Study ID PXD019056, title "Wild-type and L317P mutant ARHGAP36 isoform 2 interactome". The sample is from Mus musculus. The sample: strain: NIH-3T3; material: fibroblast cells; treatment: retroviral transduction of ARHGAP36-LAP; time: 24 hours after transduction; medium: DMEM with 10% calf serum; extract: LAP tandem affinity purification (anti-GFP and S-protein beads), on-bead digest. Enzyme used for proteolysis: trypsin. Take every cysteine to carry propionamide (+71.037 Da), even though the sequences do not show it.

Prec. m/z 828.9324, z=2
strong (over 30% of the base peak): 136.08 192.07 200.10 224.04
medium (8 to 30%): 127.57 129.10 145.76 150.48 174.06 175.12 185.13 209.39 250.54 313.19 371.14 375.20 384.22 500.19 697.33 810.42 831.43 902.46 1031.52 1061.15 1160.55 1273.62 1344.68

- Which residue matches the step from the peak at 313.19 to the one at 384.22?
  Here the gap is 71.03, a match for alanine (A) with its residue mass of 71.04.

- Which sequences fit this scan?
  AQIALEEASQQLAER (prob. 0.99)

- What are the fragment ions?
  y1 175.12; int. IA 185.13; b2 200.10; b3 313.19; y3 375.20; b4 384.22; y7 831.43; y8 902.46; y9 1031.52; y10 1160.55; y11 1273.62; y12 1344.68

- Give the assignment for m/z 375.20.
  For m/z 375.20, the assignment is y3: the last 3 residues (AER), charge 1+.

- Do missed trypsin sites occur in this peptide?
  The peptide contains none.

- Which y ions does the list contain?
  y1, y3, y7, y8, y9, y10, y11 and y12.